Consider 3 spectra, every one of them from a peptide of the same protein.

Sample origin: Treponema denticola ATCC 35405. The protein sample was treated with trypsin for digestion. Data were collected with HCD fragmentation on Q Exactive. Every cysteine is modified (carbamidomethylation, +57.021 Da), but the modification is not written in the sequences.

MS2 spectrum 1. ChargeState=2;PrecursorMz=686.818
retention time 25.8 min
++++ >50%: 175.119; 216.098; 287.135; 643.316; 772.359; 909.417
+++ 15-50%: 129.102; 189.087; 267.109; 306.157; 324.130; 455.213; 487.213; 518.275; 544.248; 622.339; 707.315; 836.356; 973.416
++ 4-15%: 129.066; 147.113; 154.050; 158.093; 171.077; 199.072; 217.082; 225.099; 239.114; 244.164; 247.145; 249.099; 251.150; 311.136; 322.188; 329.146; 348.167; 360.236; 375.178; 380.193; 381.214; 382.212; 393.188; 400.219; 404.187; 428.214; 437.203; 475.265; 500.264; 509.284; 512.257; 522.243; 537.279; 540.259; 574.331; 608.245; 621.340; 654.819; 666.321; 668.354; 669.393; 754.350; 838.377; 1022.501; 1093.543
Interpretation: TNALHEVGM(ox)NDR (prob. 99%)
Interpreted peaks:
158.093	y1-NH3
175.119	y1
199.072	b2-NH3
216.098	b2
287.135	b3
322.188	int(ALH)
380.193	int(LHE)
382.212	b4-H2O
400.219	b4
404.187	y3
455.213	y8-CH4SO++
487.213	y8++
509.284	a5
537.279	b5
544.248	y5-CH4SO
608.245	y5
643.316	y6-CH4SO
654.819	precursor-CH4SO++
666.321	b6
707.315	y6
772.359	y7-CH4SO
836.356	y7
909.417	y8-CH4SO
973.416	y8
1022.501	y9-CH4SO
1093.543	y10-CH4SO

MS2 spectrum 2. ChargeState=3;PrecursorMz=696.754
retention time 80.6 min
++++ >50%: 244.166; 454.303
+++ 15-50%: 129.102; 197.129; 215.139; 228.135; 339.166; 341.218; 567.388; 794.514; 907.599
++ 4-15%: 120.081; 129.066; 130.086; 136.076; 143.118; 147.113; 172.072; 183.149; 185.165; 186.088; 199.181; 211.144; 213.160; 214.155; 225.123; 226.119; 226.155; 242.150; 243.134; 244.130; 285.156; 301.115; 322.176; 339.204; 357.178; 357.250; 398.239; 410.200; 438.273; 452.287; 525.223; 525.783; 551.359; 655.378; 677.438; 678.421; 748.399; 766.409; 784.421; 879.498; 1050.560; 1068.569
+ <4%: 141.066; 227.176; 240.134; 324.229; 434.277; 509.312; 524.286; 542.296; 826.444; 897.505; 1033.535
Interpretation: ELNADKLINGILVQLPLPK (prob. 99%)
Interpreted peaks:
129.102	y1-H2O
130.086	y1-NH3
147.113	y1
172.072	int(NG)
183.149	int(LP-CO)
185.165	int(LV-CO)
186.088	int(NA)
199.181	int(LI-CO)
211.144	int(LP)
213.160	int(LV)
214.155	int(QL-CO)
215.139	a2
225.123	b2-H2O
226.155	y2-H2O
227.176	int(LI)
228.135	int(LN)
242.150	int(QL)
243.134	b2
244.130	int(DK)
244.166	y2
285.156	int(ING)
301.115	int(NAD)
324.229	int(LPL)
339.166	b3-H2O
339.204	int(QLP)
341.218	int(LIN)
357.178	b3
357.250	y3
398.239	int(LING)
410.200	b4-H2O
438.273	int(VQLP)
452.287	int(QLPL)
454.303	y4
525.783	b10-H2O++
567.388	y5
678.421	y6-NH3
766.409	b7-H2O
784.421	b7
794.514	y7
879.498	b8-H2O
897.505	b8
907.599	y8
1050.560	b10-H2O
1068.569	b10

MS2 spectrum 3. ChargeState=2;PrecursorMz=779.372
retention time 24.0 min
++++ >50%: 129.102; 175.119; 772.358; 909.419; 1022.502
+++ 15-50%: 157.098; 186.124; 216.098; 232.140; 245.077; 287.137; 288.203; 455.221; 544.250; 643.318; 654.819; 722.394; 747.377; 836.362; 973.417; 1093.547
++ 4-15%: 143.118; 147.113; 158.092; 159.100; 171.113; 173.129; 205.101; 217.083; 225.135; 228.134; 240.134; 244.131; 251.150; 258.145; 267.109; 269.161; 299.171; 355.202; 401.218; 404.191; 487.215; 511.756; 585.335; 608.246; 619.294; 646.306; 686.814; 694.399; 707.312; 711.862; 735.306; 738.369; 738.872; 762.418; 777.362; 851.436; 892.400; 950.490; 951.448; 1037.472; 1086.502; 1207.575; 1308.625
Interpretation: GKTNALHEVGM(ox)NDR (prob. 90%)
Interpreted peaks:
158.092	y1-NH3
175.119	y1
186.124	b2
269.161	b3-H2O
287.137	int(TNA)
299.171	int(NAL)
401.218	b4
404.191	y3
455.221	b5-NH3
487.215	y8++
544.250	y5-CH4SO
585.335	b6
608.246	y5
643.318	y6-CH4SO
654.819	y12-CH4SO++
686.814	y12++
694.399	a7
707.312	y6
722.394	b7
747.377	precursor-CH4SO++
772.358	y7-CH4SO
836.362	y7
851.436	b8
909.419	y8-CH4SO
973.417	y8
1022.502	y9-CH4SO
1086.502	y9
1093.547	y10-CH4SO
1207.575	y11-CH4SO
1308.625	y12-CH4SO

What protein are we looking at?
Bifunctional protein FolD (folD, Q73RS2).

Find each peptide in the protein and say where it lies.
GKTNALHEVGMNDR (52-65), TNALHEVGMNDR (54-65), ELNADKLINGILVQLPLPK (84-102).

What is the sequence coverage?
The peptides include 33 of the 293 residues of the protein (11%).